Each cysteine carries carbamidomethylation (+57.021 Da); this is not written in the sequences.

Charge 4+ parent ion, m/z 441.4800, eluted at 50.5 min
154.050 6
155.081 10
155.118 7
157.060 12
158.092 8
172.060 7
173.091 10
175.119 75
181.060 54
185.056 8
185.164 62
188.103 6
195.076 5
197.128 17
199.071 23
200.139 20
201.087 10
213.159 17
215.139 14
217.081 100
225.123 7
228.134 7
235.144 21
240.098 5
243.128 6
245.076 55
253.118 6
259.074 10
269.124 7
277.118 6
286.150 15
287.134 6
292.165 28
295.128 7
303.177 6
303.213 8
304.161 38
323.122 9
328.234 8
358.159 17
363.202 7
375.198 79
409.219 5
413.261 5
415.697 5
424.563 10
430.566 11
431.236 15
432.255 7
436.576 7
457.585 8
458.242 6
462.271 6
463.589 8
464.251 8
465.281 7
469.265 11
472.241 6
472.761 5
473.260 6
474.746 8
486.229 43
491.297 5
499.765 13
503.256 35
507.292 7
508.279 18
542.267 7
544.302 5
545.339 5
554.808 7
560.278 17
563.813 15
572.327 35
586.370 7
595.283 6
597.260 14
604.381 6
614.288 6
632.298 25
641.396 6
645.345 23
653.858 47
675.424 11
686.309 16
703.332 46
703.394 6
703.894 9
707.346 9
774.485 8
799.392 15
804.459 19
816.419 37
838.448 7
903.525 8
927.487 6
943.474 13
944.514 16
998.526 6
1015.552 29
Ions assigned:
ion	m/z
y1+	175.119
y2+	304.161
y3+	375.198
y3++	188.103
y4+	503.256
y5+	632.298
y6+	703.332
y7+	816.419
y8+	944.514
y8++	472.761
y9+	1015.552
y9++	508.279
y14++++	409.219
b2+	245.076
b3+	358.159
y1-NH3+	158.092
y2-H2O+	286.150
y2-NH3+	287.134
y4-NH3+	486.229
y4-H2O++	243.128
y5-H2O+	614.288
y6-NH3+	686.309
y7-NH3+	799.392
y8-NH3+	927.487
y8-NH3++	464.251
y9-NH3+	998.526
y9-NH3++	499.765
a2+	217.081
internal AE-CO	173.091
internal LV-CO	185.164
internal AK	200.139
internal AE	201.087
internal LV	213.159
y8++ M+1	473.260
First choice: EDLVYQAKLAEQAER (prob. 99%)
Mods: none
Molecular formula: C76H123N21O27
Precursor mass error: +0.7 ppm
Share of listed intensity explained: 54%
Backbone bonds with an ion: 12 of 14
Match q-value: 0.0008
Order not shown by the fragments: V4-Q6

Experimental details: Species in the dataset: Homo sapiens and Doryteuthis pealeii. The digesting enzyme was trypsin. The fragmentation method was HCD, and the measurements were made on Orbitrap Exploris 480.